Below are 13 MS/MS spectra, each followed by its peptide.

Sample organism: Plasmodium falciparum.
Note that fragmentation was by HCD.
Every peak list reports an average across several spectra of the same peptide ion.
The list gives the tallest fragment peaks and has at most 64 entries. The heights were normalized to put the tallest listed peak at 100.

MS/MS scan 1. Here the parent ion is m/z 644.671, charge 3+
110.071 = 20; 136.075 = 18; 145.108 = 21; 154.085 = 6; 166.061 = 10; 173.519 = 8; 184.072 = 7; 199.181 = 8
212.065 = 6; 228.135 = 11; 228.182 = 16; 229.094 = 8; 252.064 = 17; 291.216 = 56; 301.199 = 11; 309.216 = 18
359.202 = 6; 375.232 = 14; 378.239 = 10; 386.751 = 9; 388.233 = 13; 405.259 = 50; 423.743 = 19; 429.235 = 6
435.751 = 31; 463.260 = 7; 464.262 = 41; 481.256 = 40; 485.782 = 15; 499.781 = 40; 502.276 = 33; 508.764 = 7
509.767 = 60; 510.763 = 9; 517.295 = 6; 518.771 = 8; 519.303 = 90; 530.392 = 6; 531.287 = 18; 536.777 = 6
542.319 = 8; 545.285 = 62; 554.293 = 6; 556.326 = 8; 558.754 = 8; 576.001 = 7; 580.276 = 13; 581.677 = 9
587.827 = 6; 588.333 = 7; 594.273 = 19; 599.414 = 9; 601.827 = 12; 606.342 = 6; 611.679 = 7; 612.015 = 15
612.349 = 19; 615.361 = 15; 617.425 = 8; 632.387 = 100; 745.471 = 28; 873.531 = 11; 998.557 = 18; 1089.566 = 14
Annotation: 291.22 -> y1 +K[iTRAQ4plex]; 405.26 -> y2 +N; 519.30 -> y3 +N; 632.39 -> y4 +L; 745.47 -> y5 +I; 873.53 -> y7 +GA; 530.39 -> b2 +[iTRAQ4plex]-K[iTRAQ4plex]L; 617.43 -> b3 +S; 309.22 -> b3^2; 558.75 -> b7^2; 594.27 -> b8^2 +A; 388.23 -> y2-17; 502.28 -> y3-17; 615.36 -> y4-17; 485.78 -> y8-18^2; 599.41 -> b3-18; 423.74 -> b5-98^2; 481.26 -> b6-98^2; 509.77 -> b7-98^2; 1089.57 -> b8-98; 545.29 -> b8-98^2; 601.83 -> b9-98^2; 612.02 -> parent-98^3; 228.14 -> LN internal; 229.09 -> NN internal; 145.11 -> tag ion; 612.35 -> parent-98^3+i
Likeliest peptide: [iTRAQ4plex]-K[iTRAQ4plex]LSC[Carbamidomethyl]S[Phospho]DGAILNNK[iTRAQ4plex]
Confidence: 0.98
Cleavages seen: 9 of 12

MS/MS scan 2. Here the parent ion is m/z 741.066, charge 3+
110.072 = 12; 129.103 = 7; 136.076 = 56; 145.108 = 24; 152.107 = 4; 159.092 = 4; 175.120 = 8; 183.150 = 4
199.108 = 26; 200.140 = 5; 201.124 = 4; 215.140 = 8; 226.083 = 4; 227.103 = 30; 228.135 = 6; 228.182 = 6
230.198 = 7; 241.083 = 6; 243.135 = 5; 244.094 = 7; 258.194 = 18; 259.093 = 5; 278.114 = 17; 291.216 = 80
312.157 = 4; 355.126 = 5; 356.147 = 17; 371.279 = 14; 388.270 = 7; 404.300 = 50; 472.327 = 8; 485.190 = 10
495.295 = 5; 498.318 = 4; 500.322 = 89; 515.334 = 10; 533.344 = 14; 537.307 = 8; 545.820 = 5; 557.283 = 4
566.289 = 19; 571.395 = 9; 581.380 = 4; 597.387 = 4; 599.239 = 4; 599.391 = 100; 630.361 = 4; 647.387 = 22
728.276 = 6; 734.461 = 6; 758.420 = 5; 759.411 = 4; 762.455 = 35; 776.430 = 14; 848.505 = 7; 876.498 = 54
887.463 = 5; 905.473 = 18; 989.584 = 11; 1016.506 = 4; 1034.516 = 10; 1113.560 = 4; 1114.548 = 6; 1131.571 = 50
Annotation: 291.22 -> y1 +K[iTRAQ4plex]; 404.30 -> y2 +L; 533.34 -> y3 +E; 647.39 -> y4 +N; 776.43 -> y5 +E; 905.47 -> y6 +E; 1034.52 -> y7 +E; 1131.57 -> y8 +P; 566.29 -> y8^2; 258.19 -> b1 +[iTRAQ4plex]-L; 371.28 -> b2 +L; 500.32 -> b3 +E; 599.39 -> b4 +V; 762.46 -> b5 +Y; 876.50 -> b6 +N; 989.58 -> b7 +L; 515.33 -> y3-18; 630.36 -> y4-17; 758.42 -> y5-18; 759.41 -> y5-17; 887.46 -> y6-18; 1016.51 -> y7-18; 1113.56 -> y8-18; 1114.55 -> y8-17; 557.28 -> y8-18^2; 581.38 -> b4-18; 230.20 -> a1; 472.33 -> a3; 571.40 -> a4; 734.46 -> a5; 848.51 -> a6; 199.11 -> TP internal; 200.14 -> NL-28 internal; 215.14 -> LT internal; 226.08 -> EN-18 internal; 227.10 -> PE internal; 228.14 -> NL internal; 241.08 -> EE-18 internal; 243.14 -> LE internal; 244.09 -> EN internal; 259.09 -> EE internal; 278.11 -> YN internal; 356.15 -> PEE internal; 485.19 -> PEEE internal; 599.24 -> PEEEN internal; 728.28 -> PEEENE internal; 136.08 -> imm(Y); 145.11 -> tag ion
Likeliest peptide: [iTRAQ4plex]-LLEVYNLTPEEENELK[iTRAQ4plex]
Confidence: 0.99
Cleavages seen: 15 of 15
Species: Plasmodium falciparum

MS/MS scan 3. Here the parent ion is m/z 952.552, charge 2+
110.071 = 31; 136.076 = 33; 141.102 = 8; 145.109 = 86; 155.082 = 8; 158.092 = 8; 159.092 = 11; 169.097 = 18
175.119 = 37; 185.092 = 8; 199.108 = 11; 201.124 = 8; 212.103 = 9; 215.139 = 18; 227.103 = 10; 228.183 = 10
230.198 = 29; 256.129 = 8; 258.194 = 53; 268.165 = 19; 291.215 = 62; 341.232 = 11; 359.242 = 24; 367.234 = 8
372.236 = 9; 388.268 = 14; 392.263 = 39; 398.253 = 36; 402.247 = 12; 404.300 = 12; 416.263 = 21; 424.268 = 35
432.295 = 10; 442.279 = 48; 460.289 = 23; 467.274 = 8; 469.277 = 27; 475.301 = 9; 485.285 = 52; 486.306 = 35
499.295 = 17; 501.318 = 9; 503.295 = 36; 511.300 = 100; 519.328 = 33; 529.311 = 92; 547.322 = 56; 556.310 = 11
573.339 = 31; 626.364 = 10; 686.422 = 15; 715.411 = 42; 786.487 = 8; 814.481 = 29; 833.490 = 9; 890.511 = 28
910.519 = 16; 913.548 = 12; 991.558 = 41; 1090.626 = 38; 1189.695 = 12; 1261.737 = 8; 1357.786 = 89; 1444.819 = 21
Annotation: 175.12 -> y1 +R; 486.31 -> y4 +PTL; 573.34 -> y5 +S; 686.42 -> y6 +L; 833.49 -> y7 +F; 890.51 -> y8 +G; 991.56 -> y9 +T; 1090.63 -> y10 +V; 1189.70 -> y11 +V; 1357.79 -> y13 +PA; 1444.82 -> y14 +S; 258.19 -> b1 +[iTRAQ4plex]-L; 359.24 -> b2 +T; 460.29 -> b3 +T; 547.32 -> b4 +S; 715.41 -> b6 +PA; 814.48 -> b7 +V; 913.55 -> b8 +V; 158.09 -> y1-17; 469.28 -> y4-17; 556.31 -> y5-17; 341.23 -> b2-18; 442.28 -> b3-18; 529.31 -> b4-18; 626.36 -> b5-18; 230.20 -> a1; 432.30 -> a3; 519.33 -> a4; 786.49 -> a7; 141.10 -> PA-28 internal; 169.10 -> PA internal; 185.09 -> SP internal; 199.11 -> PT internal; 201.12 -> VT internal; 215.14 -> TL internal; 256.13 -> SPA internal; 268.17 -> PAV internal; 367.23 -> PAVV internal; 145.11 -> tag ion
Likeliest peptide: [iTRAQ4plex]-LTTSPAVVTGFLSPTLR
Confidence: 0.99
Cleavages seen: 13 of 16

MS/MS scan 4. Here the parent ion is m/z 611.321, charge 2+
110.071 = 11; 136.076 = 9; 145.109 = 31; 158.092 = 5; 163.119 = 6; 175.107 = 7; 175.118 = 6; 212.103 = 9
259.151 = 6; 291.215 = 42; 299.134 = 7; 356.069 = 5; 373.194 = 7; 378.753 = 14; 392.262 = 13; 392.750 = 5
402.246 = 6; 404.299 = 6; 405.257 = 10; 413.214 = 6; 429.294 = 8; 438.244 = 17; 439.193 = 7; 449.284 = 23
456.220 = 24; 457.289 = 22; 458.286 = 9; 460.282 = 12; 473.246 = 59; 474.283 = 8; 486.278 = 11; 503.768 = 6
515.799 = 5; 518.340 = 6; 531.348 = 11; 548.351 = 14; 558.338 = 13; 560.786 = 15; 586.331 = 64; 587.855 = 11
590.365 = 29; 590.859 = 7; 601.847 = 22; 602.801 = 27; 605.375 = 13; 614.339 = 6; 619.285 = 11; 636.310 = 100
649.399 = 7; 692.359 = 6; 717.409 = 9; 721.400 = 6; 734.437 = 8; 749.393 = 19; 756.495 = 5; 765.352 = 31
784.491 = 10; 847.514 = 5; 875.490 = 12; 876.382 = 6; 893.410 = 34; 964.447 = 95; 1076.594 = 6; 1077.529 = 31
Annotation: 175.12 -> y1 +R; 473.25 -> y4 +PNS; 636.31 -> y5 +Y; 765.35 -> y6 +E; 893.41 -> y7 +Q; 964.45 -> y8 +A; 457.29 -> b3 +[iTRAQ4plex]-IAQ; 586.33 -> b4 +E; 749.39 -> b5 +Y; 158.09 -> y1-17; 456.22 -> y4-17; 619.29 -> y5-17; 876.38 -> y7-17; 429.29 -> a3; 558.34 -> a4; 721.40 -> a5; 602.80 -> parent-17^2; 212.10 -> PN internal; 299.13 -> PNS internal; 136.08 -> imm(Y); 145.11 -> tag ion; 458.29 -> b3+i
Likeliest peptide: [iTRAQ4plex]-IAQEYPNSR
Confidence: 0.99
Cleavages seen: 6 of 8

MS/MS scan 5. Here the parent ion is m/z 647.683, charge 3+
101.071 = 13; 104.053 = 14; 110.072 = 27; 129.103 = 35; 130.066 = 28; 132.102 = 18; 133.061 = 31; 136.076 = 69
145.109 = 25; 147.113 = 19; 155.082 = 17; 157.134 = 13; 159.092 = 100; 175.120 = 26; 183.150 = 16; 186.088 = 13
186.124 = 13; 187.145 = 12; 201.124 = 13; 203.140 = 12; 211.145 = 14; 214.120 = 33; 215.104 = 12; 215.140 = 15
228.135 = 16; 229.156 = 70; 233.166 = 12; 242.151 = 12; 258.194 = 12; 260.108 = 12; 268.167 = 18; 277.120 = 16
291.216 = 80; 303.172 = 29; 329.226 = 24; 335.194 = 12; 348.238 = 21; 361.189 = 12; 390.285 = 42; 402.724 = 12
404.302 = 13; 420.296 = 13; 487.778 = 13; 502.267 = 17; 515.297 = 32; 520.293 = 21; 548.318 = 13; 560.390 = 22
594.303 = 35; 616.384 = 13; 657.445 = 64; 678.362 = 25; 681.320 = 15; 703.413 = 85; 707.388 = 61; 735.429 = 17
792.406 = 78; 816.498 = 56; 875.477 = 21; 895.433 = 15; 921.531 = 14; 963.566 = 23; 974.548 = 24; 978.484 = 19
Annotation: 175.12 -> y1 +R; 616.38 -> y5; 703.41 -> y6 +S; 816.50 -> y7 +I; 963.57 -> y8 +F; 258.19 -> b1 +[iTRAQ4plex]-I; 515.30 -> b3 +EQ; 678.36 -> b4 +Y; 792.41 -> b5 +N; 978.48 -> b6 +W; 101.07 -> imm(Q); 136.08 -> imm(Y); 159.09 -> imm(W); 145.11 -> tag ion
Likeliest peptide: [iTRAQ4plex]-IEQYNWFISTLNLR
Confidence: 0.99
Cleavages seen: 9 of 13

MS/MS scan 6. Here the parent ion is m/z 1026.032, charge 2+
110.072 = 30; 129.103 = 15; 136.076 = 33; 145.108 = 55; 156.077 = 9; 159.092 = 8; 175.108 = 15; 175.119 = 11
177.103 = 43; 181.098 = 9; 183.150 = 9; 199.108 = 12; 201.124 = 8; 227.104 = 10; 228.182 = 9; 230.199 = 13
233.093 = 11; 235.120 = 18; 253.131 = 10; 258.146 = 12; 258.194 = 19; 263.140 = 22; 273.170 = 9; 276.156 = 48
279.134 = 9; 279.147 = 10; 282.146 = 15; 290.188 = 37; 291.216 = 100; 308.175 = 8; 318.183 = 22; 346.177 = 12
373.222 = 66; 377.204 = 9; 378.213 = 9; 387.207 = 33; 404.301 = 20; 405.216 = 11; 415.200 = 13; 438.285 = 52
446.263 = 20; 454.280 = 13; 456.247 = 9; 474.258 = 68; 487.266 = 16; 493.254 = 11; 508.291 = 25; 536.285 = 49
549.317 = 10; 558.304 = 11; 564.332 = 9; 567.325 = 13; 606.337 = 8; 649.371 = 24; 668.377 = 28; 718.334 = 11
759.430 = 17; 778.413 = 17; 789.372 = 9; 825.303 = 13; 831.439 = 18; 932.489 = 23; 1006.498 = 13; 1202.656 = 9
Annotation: 291.22 -> y1 +K[iTRAQ4plex]; 438.29 -> y2 +F; 567.33 -> y3 +E; 668.38 -> y4 +T; 831.44 -> y5 +Y; 932.49 -> y6 +T; 258.19 -> b1 +[iTRAQ4plex]-I; 373.22 -> b2 +D; 536.29 -> b3 +Y; 649.37 -> b4 +L; 778.41 -> b5 +E; 1006.50 -> b7 +NN; 549.32 -> y3-18; 230.20 -> a1; 508.29 -> a3; 136.08 -> imm(Y); 145.11 -> tag ion
Likeliest peptide: [iTRAQ4plex]-IDYLENNITYTEFK[iTRAQ4plex]
Confidence: 0.99
Cleavages seen: 12 of 13

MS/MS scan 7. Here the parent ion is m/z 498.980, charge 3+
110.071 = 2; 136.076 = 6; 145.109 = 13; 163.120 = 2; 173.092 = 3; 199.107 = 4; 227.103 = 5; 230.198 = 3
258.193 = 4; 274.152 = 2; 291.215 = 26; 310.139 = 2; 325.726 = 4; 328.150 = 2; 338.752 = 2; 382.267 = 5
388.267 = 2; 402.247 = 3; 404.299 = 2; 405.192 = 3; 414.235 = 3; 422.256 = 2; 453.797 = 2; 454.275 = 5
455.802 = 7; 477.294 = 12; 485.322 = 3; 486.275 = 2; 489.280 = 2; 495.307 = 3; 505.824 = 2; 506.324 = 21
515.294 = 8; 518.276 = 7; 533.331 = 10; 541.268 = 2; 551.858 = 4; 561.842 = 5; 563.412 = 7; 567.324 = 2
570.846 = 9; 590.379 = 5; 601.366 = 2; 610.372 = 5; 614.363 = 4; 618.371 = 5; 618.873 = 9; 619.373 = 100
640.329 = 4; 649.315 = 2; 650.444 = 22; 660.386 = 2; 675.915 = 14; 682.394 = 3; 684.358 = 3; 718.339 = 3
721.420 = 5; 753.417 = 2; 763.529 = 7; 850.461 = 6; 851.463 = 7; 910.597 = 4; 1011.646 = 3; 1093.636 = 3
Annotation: 291.22 -> y1 +K[iTRAQ4plex]; 563.41 -> y2 +K[iTRAQ4plex]; 650.44 -> y3 +S; 325.73 -> y3^2; 763.53 -> y4 +I; 382.27 -> y4^2; 910.60 -> y5 +F; 455.80 -> y5^2; 1011.65 -> y6 +T; 506.32 -> y6^2; 570.85 -> y7^2 +E; 619.37 -> y8^2 +P; 258.19 -> b1 +[iTRAQ4plex]-L; 561.84 -> y7-18^2; 610.37 -> y8-18^2; 567.32 -> b4-18; 230.20 -> a1; 199.11 -> PE-28 internal; 227.10 -> PE internal; 310.14 -> PET-18 internal; 328.15 -> PET internal; 145.11 -> tag ion
Likeliest peptide: [iTRAQ4plex]-LPETFISK[iTRAQ4plex]K[iTRAQ4plex]
Confidence: 0.99
Cleavages seen: 8 of 8

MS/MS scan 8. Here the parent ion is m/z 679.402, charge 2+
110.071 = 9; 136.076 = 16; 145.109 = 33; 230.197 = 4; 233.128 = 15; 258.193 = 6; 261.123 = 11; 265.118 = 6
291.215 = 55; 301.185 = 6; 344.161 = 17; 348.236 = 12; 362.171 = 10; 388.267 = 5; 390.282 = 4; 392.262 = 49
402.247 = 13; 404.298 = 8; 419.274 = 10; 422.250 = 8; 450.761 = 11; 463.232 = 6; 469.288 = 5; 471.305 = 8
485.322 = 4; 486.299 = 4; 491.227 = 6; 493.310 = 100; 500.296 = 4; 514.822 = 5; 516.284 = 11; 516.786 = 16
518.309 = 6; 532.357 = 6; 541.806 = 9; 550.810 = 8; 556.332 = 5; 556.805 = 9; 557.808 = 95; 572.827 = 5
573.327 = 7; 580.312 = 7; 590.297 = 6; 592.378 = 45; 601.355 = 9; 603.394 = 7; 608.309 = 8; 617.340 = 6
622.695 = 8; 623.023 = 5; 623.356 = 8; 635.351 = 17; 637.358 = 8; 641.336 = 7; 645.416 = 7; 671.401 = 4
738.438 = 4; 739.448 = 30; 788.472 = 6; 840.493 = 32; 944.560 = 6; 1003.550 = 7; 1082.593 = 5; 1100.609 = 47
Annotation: 291.22 -> y1 +K[iTRAQ4plex]; 392.26 -> y2 +T; 493.31 -> y3 +T; 592.38 -> y4 +V; 739.45 -> y5 +F; 840.49 -> y6 +T; 1003.55 -> y7 +Y; 1100.61 -> y8 +P; 550.81 -> y8^2; 258.19 -> b1 +[iTRAQ4plex]-I; 518.31 -> b3 +PY; 1082.59 -> y8-18; 541.81 -> y8-18^2; 500.30 -> b3-18; 230.20 -> a1; 233.13 -> PY-28 internal; 261.12 -> PY internal; 265.12 -> YT internal; 344.16 -> PYT-18 internal; 362.17 -> PYT internal; 608.31 -> PYTFV internal; 136.08 -> imm(Y); 145.11 -> tag ion
Likeliest peptide: [iTRAQ4plex]-IPYTFVTTK[iTRAQ4plex]
Confidence: 0.99
Cleavages seen: 8 of 8

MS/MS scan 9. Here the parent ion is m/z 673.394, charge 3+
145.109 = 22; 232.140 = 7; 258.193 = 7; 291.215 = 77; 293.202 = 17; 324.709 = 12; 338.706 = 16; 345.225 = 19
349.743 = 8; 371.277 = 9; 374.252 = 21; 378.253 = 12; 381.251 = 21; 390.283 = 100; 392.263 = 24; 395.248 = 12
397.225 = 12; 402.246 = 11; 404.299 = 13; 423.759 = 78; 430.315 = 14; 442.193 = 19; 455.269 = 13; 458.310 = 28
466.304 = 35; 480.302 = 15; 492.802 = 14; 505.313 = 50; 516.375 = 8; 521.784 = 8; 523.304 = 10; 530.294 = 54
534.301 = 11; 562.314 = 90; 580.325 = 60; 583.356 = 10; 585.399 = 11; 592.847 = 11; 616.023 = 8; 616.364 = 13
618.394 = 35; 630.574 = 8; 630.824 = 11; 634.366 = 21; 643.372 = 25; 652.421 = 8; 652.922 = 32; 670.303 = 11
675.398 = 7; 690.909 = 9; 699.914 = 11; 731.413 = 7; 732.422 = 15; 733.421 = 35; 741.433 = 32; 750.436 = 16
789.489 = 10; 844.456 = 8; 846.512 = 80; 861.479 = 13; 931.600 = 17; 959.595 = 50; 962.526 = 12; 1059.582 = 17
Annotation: 291.22 -> y1 +K[iTRAQ4plex]; 390.28 -> y2 +V; 505.31 -> y3 +D; 618.39 -> y4 +I; 733.42 -> y5 +D; 861.48 -> y6 +Q; 962.53 -> y7 +T; 1059.58 -> y8 +P; 530.29 -> y8^2; 516.38 -> b2 +[iTRAQ4plex]-K[iTRAQ4plex]V; 338.71 -> b3^2 +C[Carbamidomethyl]; 789.49 -> b4 +L; 395.25 -> b4^2; 846.51 -> b5 +G; 423.76 -> b5^2; 959.60 -> b6 +I; 480.30 -> b6^2; 844.46 -> y6-17; 521.78 -> y8-17^2; 931.60 -> a6; 381.25 -> LGIP internal; 442.19 -> PTQD internal; 670.30 -> PTQDID internal; 145.11 -> tag ion
Likeliest peptide: [iTRAQ4plex]-K[iTRAQ4plex]VC[Carbamidomethyl]LGIPTQDIDVK[iTRAQ4plex]
Confidence: 0.99
Cleavages seen: 12 of 13

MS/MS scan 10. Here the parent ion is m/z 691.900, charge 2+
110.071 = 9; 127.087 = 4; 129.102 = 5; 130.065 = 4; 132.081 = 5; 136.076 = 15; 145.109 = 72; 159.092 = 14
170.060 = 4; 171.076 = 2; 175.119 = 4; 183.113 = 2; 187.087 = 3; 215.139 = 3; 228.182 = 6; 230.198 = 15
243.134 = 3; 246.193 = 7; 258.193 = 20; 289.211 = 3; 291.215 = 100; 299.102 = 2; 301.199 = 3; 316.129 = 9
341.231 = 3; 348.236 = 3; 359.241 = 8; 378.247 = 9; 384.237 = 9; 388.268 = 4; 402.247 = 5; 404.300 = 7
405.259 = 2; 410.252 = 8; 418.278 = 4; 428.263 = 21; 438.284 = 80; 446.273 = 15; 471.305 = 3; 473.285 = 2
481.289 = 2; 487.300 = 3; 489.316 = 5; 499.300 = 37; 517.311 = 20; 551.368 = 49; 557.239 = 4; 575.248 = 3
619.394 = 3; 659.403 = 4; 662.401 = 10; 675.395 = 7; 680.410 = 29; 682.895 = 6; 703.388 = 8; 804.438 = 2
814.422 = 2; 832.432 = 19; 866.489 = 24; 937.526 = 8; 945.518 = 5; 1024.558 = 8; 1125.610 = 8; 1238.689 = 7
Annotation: 291.22 -> y1 +K[iTRAQ4plex]; 438.28 -> y2 +F; 551.37 -> y3 +L; 680.41 -> y4 +E; 866.49 -> y5 +W; 937.53 -> y6 +A; 1024.56 -> y7 +S; 1125.61 -> y8 +T; 258.19 -> b1 +[iTRAQ4plex]-L; 359.24 -> b2 +T; 446.27 -> b3 +S; 517.31 -> b4 +A; 703.39 -> b5 +W; 832.43 -> b6 +E; 945.52 -> b7 +L; 662.40 -> y4-18; 341.23 -> b2-18; 428.26 -> b3-18; 499.30 -> b4-18; 814.42 -> b6-18; 230.20 -> a1; 418.28 -> a3; 489.32 -> a4; 675.40 -> a5; 804.44 -> a6; 682.90 -> parent-18^2; 215.14 -> EL-28 internal; 243.13 -> EL internal; 316.13 -> WE internal; 159.09 -> imm(W); 145.11 -> tag ion
Likeliest peptide: [iTRAQ4plex]-LTSAWELFK[iTRAQ4plex]
Confidence: 0.99
Cleavages seen: 8 of 8

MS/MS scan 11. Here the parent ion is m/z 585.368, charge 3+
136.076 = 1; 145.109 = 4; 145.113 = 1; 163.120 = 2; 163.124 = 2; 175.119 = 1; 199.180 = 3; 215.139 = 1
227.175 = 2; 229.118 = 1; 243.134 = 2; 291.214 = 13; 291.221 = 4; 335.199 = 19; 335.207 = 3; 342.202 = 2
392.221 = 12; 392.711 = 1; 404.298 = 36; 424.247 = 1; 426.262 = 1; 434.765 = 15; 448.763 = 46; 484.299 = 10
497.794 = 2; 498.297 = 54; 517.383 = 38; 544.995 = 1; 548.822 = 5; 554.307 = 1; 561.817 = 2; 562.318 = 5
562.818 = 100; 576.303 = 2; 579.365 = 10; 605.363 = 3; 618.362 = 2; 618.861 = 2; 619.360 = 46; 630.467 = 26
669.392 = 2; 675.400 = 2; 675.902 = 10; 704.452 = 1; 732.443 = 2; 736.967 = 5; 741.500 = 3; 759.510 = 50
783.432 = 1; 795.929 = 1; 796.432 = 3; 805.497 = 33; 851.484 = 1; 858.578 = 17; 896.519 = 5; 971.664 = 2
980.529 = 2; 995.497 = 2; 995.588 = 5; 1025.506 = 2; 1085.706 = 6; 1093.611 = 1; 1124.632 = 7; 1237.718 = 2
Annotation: 291.21 -> y1 +K[iTRAQ4plex]; 404.30 -> y2 +I; 517.38 -> y3 +I; 630.47 -> y4 +I; 759.51 -> y5 +E; 858.58 -> y6 +V; 971.66 -> y7 +L; 1085.71 -> y8 +N; 736.97 -> y10^2 +K[iTRAQ4plex]D; 669.39 -> b3 +[iTRAQ4plex]-HK[iTRAQ4plex]D; 335.20 -> b3^2; 783.43 -> b4 +N; 392.22 -> b4^2; 896.52 -> b5 +L; 448.76 -> b5^2; 995.59 -> b6 +V; 498.30 -> b6^2; 1124.63 -> b7 +E; 562.82 -> b7^2; 1237.72 -> b8 +I; 619.36 -> b8^2; 675.90 -> b9^2 +I; 732.44 -> b10^2 +I; 741.50 -> y5-18; 554.31 -> b7-17^2; 579.37 -> parent-18^3; 199.18 -> II-28 internal; 215.14 -> EI-28 internal; 227.18 -> II internal; 229.12 -> VE internal; 243.13 -> EI internal; 342.20 -> LVE internal; 145.11 -> tag ion
Likeliest peptide: [iTRAQ4plex]-HK[iTRAQ4plex]DNLVEIIIK[iTRAQ4plex]
Confidence: 0.99
Cleavages seen: 9 of 10

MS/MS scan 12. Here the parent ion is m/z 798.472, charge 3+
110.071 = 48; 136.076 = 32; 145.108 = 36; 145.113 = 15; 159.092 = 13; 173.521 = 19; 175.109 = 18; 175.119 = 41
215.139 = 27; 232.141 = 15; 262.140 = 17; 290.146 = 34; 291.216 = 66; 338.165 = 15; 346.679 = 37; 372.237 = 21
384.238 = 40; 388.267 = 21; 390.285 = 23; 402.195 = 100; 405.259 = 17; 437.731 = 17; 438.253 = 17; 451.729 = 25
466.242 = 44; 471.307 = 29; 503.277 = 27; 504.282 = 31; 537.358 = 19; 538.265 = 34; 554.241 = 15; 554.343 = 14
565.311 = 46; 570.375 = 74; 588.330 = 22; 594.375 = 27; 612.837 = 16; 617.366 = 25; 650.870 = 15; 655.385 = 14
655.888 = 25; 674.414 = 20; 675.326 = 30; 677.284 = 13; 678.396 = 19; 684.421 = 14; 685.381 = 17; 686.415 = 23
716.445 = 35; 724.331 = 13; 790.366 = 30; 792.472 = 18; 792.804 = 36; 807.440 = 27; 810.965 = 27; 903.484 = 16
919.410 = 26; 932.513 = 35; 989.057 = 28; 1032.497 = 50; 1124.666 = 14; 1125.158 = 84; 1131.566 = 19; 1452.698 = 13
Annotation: 291.22 -> y1 +K[iTRAQ4plex]; 405.26 -> y2 +N; 716.45 -> y5 +PTI; 810.97 -> y13^2; 932.51 -> y15^2 +GW; 989.06 -> y16^2 +I; 792.47 -> parent-18^3; 792.80 -> parent-17^3; 136.08 -> imm(Y); 159.09 -> imm(W); 145.11 -> tag ion
Likeliest peptide: [iTRAQ4plex]-K[iTRAQ4plex]IGWGSIYNTLRPTINK[iTRAQ4plex]
Confidence: 0.90
Cleavages seen: 6 of 16
Species: Plasmodium falciparum

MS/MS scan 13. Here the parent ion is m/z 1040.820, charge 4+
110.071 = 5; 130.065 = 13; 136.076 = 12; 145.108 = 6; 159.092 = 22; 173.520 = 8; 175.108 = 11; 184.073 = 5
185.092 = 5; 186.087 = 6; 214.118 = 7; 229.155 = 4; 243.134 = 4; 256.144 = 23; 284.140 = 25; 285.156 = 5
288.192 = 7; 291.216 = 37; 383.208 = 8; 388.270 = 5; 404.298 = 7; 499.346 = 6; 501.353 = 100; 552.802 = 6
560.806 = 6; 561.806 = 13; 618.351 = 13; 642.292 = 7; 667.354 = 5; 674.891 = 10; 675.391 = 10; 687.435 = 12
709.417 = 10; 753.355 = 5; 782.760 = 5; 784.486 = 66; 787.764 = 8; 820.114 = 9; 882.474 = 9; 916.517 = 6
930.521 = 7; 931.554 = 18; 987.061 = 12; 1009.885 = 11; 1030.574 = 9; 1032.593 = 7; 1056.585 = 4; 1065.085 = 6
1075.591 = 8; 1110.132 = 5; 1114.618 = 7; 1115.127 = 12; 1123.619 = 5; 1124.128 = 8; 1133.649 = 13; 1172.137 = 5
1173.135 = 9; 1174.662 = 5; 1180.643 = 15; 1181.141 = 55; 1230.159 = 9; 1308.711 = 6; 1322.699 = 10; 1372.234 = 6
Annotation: 291.22 -> y1 +K[iTRAQ4plex]; 404.30 -> y2 +I; 501.35 -> y3 +P; 687.44 -> y4 +W; 784.49 -> y5 +P; 931.55 -> y6 +F; 1032.59 -> y7 +T; 1133.65 -> y8 +T; 709.42 -> b3 +[iTRAQ4plex]-K[iTRAQ4plex]YE; 561.81 -> b7^2; 618.35 -> b8^2 +I; 674.89 -> b9^2 +L; 930.52 -> b13^2; 987.06 -> b14^2 +L; 1030.57 -> b15^2 +S; 1123.62 -> b17^2 +SV; 1181.14 -> b18^2 +D; 787.76 -> b18^3; 820.11 -> b19^3 +P; 1322.70 -> b20^2 +W; 1372.23 -> b21^2 +V; 1009.89 -> b24^3 +VNA; 552.80 -> b7-18^2; 1065.09 -> b16-18^2; 1114.62 -> b17-18^2; 1115.13 -> b17-17^2; 1172.14 -> b18-18^2; 186.09 -> NA internal; 214.12 -> VN internal; 256.14 -> PW-28 internal; 284.14 -> PW internal; 285.16 -> VNA internal; 383.21 -> PWV internal; 667.35 -> PWVVNA internal; 110.07 -> imm(H); 136.08 -> imm(Y); 159.09 -> imm(W); 145.11 -> tag ion; 675.39 -> b9^2+i; 1124.13 -> b17^2+i
Likeliest peptide: [iTRAQ4plex]-K[iTRAQ4plex]YEPTNTILFINHLSSVDPWVVNATTFPWPIK[iTRAQ4plex]
Confidence: 0.99
Cleavages seen: 20 of 31